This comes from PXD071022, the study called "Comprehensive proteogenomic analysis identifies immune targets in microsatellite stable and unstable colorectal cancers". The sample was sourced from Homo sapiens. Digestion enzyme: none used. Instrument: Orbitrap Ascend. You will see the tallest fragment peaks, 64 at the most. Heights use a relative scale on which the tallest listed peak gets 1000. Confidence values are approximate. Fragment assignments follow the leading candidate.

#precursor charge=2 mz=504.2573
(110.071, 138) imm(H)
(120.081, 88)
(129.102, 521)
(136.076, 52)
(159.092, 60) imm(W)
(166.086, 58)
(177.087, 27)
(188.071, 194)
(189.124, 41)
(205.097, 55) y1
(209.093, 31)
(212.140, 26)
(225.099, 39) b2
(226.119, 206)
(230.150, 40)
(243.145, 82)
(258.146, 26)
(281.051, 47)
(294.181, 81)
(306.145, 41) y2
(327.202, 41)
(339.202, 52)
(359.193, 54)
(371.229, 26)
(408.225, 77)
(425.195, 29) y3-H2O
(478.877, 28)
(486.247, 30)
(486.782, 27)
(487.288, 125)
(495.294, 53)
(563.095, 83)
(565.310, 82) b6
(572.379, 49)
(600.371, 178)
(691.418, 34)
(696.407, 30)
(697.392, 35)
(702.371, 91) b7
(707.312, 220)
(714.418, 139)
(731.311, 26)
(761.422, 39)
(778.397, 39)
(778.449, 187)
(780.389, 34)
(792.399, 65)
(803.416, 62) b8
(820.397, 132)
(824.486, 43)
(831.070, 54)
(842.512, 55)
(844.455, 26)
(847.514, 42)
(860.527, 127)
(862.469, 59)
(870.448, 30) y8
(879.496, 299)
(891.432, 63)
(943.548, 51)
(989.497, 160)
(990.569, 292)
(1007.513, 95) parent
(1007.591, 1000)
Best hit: HSGIAVHTW (confidence 90%)
PTMs: none
Error: +1.6 ppm
Bond coverage: 5 of 8
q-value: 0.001
Observed mass: 1006.500 Da
Likely co-fragmented peptide: KTSGIINKF, charge 2, m/z 504.30; its peaks: y1 166.09, b2 230.15, y2 294.18, y3 408.23, b5 487.29, b6 600.37, y6 691.42, b7 714.42, y7 778.45, b8 842.51, y8 879.50